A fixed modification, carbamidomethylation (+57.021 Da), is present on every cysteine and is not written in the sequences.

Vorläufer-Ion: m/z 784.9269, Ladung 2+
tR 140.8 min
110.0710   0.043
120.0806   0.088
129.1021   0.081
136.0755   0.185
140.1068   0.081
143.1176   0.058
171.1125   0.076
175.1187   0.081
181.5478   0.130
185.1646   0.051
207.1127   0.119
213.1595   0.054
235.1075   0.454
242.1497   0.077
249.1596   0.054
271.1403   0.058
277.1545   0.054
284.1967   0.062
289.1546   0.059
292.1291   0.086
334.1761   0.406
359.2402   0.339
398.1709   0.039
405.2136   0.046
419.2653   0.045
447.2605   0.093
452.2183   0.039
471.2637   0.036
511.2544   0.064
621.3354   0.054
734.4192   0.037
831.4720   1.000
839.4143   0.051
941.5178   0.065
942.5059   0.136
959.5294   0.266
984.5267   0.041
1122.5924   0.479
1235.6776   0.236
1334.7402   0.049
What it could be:
1. YAVLYQPLFDK[+56.0262]R (prob. 90%)
Modifications: propionylation on K11
Elemental formula: C76H113N17O19
Calculated monoisotopic mass: 1567.8399 Da
Precursor mass error: -0.4 ppm
Matched intensity: 86%
Cleavages seen: 9 of 11
From protein: Nucleosome assembly protein 1-like 1 (NAP1L1, P55209)
Protein positions: 106-117
Measured neutral mass: 1567.839 Da
Ion assignments: imm. F 120.0806, imm. Y 136.0755, internal AV-CO 143.1176, internal AV 171.1125, y1 175.1187, internal VL-CO 185.1646, a2 207.1127, internal VL 213.1595, b2 235.1075, internal LY-CO 249.1596, internal LY 277.1545, internal AVL 284.1967, internal YQ 292.1291, b3 334.1761, y2 359.2402, internal LYQ 405.2136, a4 419.2653, b4 447.2605, y7-H2O(2+) 471.2637, y4 621.3354, y5 734.4192, y6 831.4720, y7-H2O 941.5178, y7-NH3 942.5059, y7 959.5294, y8 1122.5924, y9 1235.6776, y10 1334.7402

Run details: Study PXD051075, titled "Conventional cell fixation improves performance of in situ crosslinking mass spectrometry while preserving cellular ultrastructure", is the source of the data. Species in the dataset: Escherichia coli and Homo sapiens. Proteolytic enzyme: trypsin. The peptide ions were fragmented by HCD; the mass spectrometer was Orbitrap Eclipse.